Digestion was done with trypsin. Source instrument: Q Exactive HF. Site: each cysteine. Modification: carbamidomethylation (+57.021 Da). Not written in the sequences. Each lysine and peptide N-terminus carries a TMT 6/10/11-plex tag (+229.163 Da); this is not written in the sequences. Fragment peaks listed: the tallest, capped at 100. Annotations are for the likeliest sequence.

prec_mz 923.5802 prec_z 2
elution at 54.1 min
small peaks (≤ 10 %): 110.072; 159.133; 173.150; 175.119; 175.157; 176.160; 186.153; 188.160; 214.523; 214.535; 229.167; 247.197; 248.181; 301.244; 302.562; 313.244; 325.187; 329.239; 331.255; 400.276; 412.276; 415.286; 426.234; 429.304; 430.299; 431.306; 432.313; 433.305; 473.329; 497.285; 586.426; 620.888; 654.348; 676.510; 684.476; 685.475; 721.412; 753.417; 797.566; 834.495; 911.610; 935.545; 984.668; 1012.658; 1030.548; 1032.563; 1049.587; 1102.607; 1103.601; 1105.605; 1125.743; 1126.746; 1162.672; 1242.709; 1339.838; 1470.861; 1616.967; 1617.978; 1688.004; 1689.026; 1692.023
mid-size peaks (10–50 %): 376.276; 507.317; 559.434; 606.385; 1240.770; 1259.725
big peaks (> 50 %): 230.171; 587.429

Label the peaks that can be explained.
- y1, 376.276
- y2, 507.317
- y3, 606.385
- y4, 721.412
- y5, 834.495
- y6, 935.545
- y7, 1049.587
- y8, 1162.672
- y9, 1259.725
- b1, 587.429
- b2, 684.476
- b3, 797.566
- b4, 911.610
- b5, 1012.658
- b6, 1125.743
- b7, 1240.770
- b7 2+, 620.888
- b8, 1339.838
- y7-NH3, 1032.563
- y9-NH3, 1242.709
- a1, 559.434
- a5, 984.668
- internal PLN, 325.187
- internal PLNT, 426.234
- internal PLNTLD, 654.348
- whole tag, 230.171
- b6 M+1, 1126.746

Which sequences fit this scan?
{"KPLNTLDVMK": "99%"}

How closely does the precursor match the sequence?
Theoretical m/z 923.5756; mass error +5.0 ppm.

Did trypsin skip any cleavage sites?
No missed cleavages.